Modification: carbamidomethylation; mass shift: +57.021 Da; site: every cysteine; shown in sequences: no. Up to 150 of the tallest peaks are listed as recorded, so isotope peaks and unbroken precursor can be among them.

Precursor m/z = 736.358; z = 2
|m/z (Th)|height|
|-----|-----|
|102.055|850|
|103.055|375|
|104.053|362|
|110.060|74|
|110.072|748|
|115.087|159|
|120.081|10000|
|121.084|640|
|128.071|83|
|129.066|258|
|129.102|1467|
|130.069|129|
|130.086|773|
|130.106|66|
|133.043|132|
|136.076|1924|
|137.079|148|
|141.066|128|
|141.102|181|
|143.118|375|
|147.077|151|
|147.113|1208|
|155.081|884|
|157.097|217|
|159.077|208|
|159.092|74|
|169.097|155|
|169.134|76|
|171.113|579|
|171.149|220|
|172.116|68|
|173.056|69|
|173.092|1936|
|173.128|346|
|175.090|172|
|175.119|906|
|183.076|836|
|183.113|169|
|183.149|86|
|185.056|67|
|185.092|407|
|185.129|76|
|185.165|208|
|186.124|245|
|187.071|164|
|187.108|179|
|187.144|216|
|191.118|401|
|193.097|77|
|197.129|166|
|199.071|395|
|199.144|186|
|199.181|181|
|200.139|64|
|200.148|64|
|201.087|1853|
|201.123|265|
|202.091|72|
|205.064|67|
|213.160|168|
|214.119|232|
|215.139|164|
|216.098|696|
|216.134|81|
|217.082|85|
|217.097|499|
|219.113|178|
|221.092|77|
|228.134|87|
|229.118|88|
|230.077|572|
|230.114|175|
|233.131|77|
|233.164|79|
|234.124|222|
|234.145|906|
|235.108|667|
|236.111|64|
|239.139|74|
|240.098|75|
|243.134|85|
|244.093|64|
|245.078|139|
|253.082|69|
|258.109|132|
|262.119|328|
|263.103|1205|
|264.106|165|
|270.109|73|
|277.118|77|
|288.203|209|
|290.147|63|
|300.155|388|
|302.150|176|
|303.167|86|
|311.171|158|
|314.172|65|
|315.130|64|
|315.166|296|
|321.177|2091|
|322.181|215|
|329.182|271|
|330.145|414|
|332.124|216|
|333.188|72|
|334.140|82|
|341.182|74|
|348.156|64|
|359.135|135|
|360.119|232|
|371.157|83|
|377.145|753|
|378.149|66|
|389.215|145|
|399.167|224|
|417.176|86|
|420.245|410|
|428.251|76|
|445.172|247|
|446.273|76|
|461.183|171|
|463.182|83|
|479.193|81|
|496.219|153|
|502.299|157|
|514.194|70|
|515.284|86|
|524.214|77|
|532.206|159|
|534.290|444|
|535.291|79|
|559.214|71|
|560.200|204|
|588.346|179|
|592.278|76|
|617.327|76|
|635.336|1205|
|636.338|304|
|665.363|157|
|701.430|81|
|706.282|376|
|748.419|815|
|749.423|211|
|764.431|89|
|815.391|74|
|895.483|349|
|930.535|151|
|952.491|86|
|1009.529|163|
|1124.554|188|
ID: EAFDNFITNVSSK - 0.99
Modified residues: none
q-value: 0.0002
Protein's organism: Vibrio anguillarum
Measured neutral mass: 1470.701 Da
Fragment annotation: 102.06 a1+ | 120.08 Imm-F | 121.08 Imm-F 13C | 129.10 y1-H2O+ | 130.09 y1-NH3+ | 130.11 y1-H2O+ 13C | 147.11 y1+ | 169.10 int(VS-H2O) | 173.09 a2+ | 183.08 b2-H2O+ | 186.12 int(NV-CO) | 187.11 int(VS) | 187.14 int(IT-CO) | 191.12 int(AF-CO) | 197.13 int(IT-H2O) | 201.09 b2+ | 202.09 b2+ 13C | 214.12 int(NV) | 215.14 int(IT) | 216.10 int(TN) | 216.13 y2-H2O+ | 219.11 int(AF) | 230.08 int(DN) | 234.12 int(NF-CO) | 234.15 y2+ | 235.11 int(FD-CO) | 236.11 int(FD-CO) 13C | 262.12 int(NF) | 263.10 int(FD) | 264.11 int(FD) 13C | 303.17 y3-H2O+ | 311.17 int(ITN-H2O) | 315.17 int(TNV) | 321.18 y3+ | 322.18 y3+ 13C | 329.18 int(ITN) | 330.15 b3-H2O+ | 334.14 int(AFD) | 348.16 b3+ | 377.15 int(FDN) | 378.15 int(FDN) 13C | 420.25 y4+ | 428.25 int(ITNV) | 445.17 b4-H2O+ | 463.18 b4+ | 524.21 int(FDNF) | 534.29 y5+ | 535.29 y5+ 13C | 559.21 b5-H2O+ | 560.20 b5-NH3+ | 617.33 y6-H2O+ | 635.34 y6+ | 636.34 y6+ 13C | 706.28 b6-H2O+ | 748.42 y7+ | 749.42 y7+ 13C | 895.48 y8+ | 1009.53 y9+ | 1124.55 y10+

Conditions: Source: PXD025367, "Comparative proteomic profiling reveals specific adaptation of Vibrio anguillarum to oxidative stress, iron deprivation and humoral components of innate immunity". organism=Vibrio anguillarum. Protease for the digest: trypsin. Mass spectrometer: Q Exactive. Fragmentation method: HCD.